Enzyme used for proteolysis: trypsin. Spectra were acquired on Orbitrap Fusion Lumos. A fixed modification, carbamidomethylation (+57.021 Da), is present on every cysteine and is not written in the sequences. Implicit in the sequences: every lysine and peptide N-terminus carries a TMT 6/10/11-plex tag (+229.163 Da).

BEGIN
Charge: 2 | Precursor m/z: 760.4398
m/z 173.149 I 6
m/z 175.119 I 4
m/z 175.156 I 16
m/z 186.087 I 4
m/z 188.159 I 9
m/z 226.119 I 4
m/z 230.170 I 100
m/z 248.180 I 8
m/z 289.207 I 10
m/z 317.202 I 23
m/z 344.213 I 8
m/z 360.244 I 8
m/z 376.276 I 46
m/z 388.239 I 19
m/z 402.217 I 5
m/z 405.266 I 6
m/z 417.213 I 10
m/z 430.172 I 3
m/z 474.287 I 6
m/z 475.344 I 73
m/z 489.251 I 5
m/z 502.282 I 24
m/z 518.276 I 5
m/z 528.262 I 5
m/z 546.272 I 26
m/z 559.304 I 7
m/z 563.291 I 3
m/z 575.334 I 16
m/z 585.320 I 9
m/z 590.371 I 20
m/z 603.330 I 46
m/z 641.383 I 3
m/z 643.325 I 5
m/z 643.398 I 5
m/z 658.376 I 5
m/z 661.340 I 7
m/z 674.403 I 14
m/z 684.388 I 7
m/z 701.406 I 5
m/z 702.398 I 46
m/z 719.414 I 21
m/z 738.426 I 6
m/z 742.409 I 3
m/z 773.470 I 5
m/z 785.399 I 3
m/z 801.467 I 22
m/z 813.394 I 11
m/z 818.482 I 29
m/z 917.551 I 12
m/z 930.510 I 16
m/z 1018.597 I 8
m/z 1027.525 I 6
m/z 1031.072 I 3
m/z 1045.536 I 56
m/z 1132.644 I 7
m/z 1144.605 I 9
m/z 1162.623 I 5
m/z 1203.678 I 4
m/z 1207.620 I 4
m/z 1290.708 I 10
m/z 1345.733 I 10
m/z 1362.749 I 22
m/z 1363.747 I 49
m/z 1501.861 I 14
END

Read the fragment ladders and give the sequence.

Charge 2+ and m/z 760.4398 put the neutral mass of the precursor at 1518.865 Da.

y ladder (C-terminus first), start = water + proton (19.018):
y1 376.276: +357.258 = K(+229.16)
y2 475.344: +99.068 = V
y3 590.371: +115.027 = D
y4 719.414: +129.043 = E
y5 818.482: +99.068 = V
y6 917.551: +99.069 = V
y7 1018.597: +101.046 = T
y8 1132.644: +114.047 = N
y9 1203.678: +71.034 = A
Last y -> MH+ (whole peptide): 316.19 = S with the terminal +229.16

b ladder, starting at 1.007 for a proton, read from the N-terminus:
b1 317.202: +316.195 = S with the terminal +229.16
b2 388.239: +71.037 = A
b3 502.282: +114.043 = N
b4 603.330: +101.048 = T
b5 702.398: +99.068 = V
b6 801.467: +99.069 = V
b7 930.510: +129.043 = E
b8 1045.536: +115.026 = D
b9 1144.605: +99.069 = V
What remains between the final b ion and the whole peptide (MH+, less water)? 357.26 = K(+229.16)

The match is SANTVVEDVK (calculated mass 1518.866 Da).

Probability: 0.99
What each peak is:
int(AN) 186.087
cleaved tag 230.170
a1 289.207
b1 317.202
a2 360.244
y1 376.276
b2 388.239
a3 474.287
y2 475.344
b3 502.282
a4 575.334
b4-H2O 585.320
y3 590.371
b4 603.330
a5 674.403
b5-H2O 684.388
y4-H2O 701.406
b5 702.398
y4 719.414
a6 773.470
b6 801.467
y5 818.482
y6 917.551
b7 930.510
y7 1018.597
b8-H2O 1027.525
b8 1045.536
y8 1132.644
b9 1144.605
y9 1203.678